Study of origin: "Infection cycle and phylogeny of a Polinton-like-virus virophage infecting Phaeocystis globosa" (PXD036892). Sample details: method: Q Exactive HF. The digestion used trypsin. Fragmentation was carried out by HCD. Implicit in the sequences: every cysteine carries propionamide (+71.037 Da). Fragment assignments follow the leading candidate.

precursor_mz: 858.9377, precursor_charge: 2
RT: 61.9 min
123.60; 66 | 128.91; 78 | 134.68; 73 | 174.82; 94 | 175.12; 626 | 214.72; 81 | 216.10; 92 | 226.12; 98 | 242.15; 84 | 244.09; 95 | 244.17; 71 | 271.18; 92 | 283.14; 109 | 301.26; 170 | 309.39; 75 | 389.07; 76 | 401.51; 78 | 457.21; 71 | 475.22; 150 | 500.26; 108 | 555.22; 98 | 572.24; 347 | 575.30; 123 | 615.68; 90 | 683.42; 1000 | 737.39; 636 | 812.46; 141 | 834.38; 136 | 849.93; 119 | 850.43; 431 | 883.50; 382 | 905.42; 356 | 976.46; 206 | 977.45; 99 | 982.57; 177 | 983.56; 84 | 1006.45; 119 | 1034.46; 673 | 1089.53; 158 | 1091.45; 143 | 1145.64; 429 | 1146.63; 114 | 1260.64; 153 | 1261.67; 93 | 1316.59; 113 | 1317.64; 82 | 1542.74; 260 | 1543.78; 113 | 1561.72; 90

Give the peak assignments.
  175.12 y1+ +R
  683.42 y6+
  812.46 y7+ +E
  883.50 y8+ +A
  982.57 y9+ +V
  1145.64 y10+ +Y
  1260.64 y11+ +D
  737.39 y13++ +GR
  244.09 b2+ +NE
  457.21 b4+ +GR
  572.24 b5+ +D
  834.38 b7+ +YV
  905.42 b8+ +A
  1034.46 b9+ +E
  1091.45 b10+ +G
  1316.59 b12+ +PQ
  1542.74 b14+ +IL
  271.18 y2-NH3+
  555.22 b5-NH3+
  216.10 a2+
  1006.45 a9+
  849.93 precursor-H2O++
  850.43 precursor-NH3++
  226.12 int PQ
  242.15 int QI
  283.14 int GPQ

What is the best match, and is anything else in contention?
{"NEGRDYVAEGPQILR": "confident"}

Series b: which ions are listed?
b2, b4, b5, b7, b8, b9, b10, b12 and b14.

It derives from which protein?
Ribulose bisphosphate carboxylase large chain (rbcL, G9FID8, Phaeocystis antarctica), residues 435 to 449; the same sequence is also encoded elsewhere (other genes: 1).

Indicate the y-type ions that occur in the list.
y1, y6, y7, y8, y9, y10, y11 and y13.